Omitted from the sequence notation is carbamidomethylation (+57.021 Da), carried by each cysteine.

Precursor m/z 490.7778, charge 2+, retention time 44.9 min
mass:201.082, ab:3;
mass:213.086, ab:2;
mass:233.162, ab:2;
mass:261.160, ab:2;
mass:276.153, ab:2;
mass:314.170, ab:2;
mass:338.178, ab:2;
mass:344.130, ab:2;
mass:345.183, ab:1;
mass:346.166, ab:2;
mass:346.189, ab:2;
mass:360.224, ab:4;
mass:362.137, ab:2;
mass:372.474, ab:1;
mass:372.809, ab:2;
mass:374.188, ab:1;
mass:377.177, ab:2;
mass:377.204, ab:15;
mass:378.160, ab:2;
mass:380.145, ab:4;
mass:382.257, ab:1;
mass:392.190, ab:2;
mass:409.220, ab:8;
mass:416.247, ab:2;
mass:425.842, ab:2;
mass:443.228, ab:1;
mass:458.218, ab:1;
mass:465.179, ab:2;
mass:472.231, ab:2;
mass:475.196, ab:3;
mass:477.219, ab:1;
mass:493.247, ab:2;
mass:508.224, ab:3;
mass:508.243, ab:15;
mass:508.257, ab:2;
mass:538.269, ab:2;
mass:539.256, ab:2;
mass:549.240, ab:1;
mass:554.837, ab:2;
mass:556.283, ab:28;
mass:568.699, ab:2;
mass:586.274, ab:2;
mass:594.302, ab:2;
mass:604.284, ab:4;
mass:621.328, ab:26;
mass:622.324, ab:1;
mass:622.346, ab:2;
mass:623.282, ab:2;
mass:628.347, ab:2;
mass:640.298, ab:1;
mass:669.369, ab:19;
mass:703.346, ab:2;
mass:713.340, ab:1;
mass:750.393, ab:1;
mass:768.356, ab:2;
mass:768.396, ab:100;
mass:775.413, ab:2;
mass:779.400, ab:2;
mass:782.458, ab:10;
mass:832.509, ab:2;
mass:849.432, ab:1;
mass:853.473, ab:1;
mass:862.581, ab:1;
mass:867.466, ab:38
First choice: IVFLMTEK - very high
Formula: C46H77N9O12S
Share of listed intensity explained: 57%
Bond coverage: 6 of 7
Protein: SCP2 domain-containing protein (NEF87_004757, A0ABY6I1M3)
Location: 87-94
Precursor neutral mass: 979.541 Da
What each peak is:
mz,ion
276.153,y2
377.204,y3
508.243,y4
621.328,y5
768.396,y6
867.466,y7
360.224,b3
750.393,y6-H2O
261.160,int. FL
344.130,int. MTE-H2O
362.137,int. MTE
493.247,int. FLMT
Probable co-eluting peptide: EALIFAYR [z=2] - b3 314.170, y3 409.220, y5 669.369, y6 782.458

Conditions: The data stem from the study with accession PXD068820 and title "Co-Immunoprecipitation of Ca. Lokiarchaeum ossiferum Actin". Origin (species): Candidatus Lokiarchaeum ossiferum. Sample conditions: material: formaldehyde-crosslinked cell lysate; treatment: anti-Lokiactin antibody pull-down; extract: immunoprecipitation, on-bead digest. The digesting enzyme was trypsin. What were the spectra measured on? timsTOF HT.